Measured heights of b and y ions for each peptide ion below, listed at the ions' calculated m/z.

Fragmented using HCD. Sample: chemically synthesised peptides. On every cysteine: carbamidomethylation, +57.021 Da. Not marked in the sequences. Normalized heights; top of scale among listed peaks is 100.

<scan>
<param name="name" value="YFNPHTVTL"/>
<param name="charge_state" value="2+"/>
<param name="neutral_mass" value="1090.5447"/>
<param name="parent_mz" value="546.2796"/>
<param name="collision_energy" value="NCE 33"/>
<mz>132.102 233.150 311.139 330.150 332.218 380.674 391.214 425.182 430.208 433.266 480.732 522.235 570.325 659.294 667.377 760.341 781.420 859.410 928.489 960.457</mz>
<i>64 100 68 5 1 12 8 17 2 2 1 2 77 9 58 15 21 8 14 5</i>
<ion>"y1" "y2" "b2" "b5(2+)" "y3" "b6(2+)" "y7(2+)" "b3" "b7(2+)" "y4" "b8(2+)" "b4" "y5" "b5" "y6" "b6" "y7" "b7" "y8" "b8"</ion>
</scan>

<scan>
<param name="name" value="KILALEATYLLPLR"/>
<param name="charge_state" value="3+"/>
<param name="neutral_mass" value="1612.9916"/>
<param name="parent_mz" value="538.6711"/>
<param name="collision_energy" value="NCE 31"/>
<mz>175.119 193.132 249.674 288.203 355.270 385.256 426.307 498.340 538.311 611.424 668.434 739.471 774.487 840.519 875.535 1003.582 1116.666</mz>
<i>16 13 5 6 6 97 6 83 100 73 16 23 31 28 11 14 12</i>
<ion>"y1" "y3(2+)" "y4(2+)" "y2" "b3" "y3" "b4" "y4" "y9(2+)" "y5" "b6" "b7" "y6" "b8" "y7" "b9" "b10"</ion>
</scan>

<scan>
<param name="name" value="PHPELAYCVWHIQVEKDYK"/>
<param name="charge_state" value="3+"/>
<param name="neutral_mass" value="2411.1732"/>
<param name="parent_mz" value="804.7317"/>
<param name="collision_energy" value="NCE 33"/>
<mz>147.113 235.119 310.176 332.172 425.203 461.214 553.298 574.298 580.309 645.336 673.349 682.341 695.822 781.409 802.898 808.399 884.430 909.468 919.948 968.429 976.490 994.496 1022.552 1041.012 1067.498 1089.538 1159.611 1253.577 1345.690 1444.758 1604.789 1767.852</mz>
<i>6 100 18 1 7 2 6 5 2 2 2 6 1 4 1 1 3 7 4 2 5 1 9 2 2 29 7 1 7 2 2 1</i>
<ion>"y1" "b2" "y2" "b3" "y3" "b4" "y4" "b5" "y9(2+)" "b6" "y10(2+)" "y5" "b11(2+)" "y6" "y12(2+)" "b7" "y13(2+)" "y7" "y14(2+)" "b8" "y15(2+)" "b16(2+)" "y8" "y16(2+)" "b9" "y17(2+)" "y9" "b10" "y10" "y11" "y12" "y13"</ion>
</scan>

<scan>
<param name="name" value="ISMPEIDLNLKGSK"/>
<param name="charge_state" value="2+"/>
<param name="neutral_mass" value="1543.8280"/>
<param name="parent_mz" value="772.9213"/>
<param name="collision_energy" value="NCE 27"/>
<mz>147.113 201.123 234.145 291.166 332.164 419.261 532.345 558.259 558.817 607.343 646.388 671.343 672.863 716.379 759.472 786.370 874.499 987.583 1116.626 1213.679 1344.719 1431.751</mz>
<i>2 7 1 5 1 2 1 2 1 100 4 1 32 9 6 1 11 9 6 42 2 1</i>
<ion>"y1" "b2" "y2" "y3" "b3" "y4" "y5" "b5" "y10(2+)" "y11(2+)" "y6" "b6" "y12(2+)" "y13(2+)" "y7" "b7" "y8" "y9" "y10" "y11" "y12" "y13"</ion>
</scan>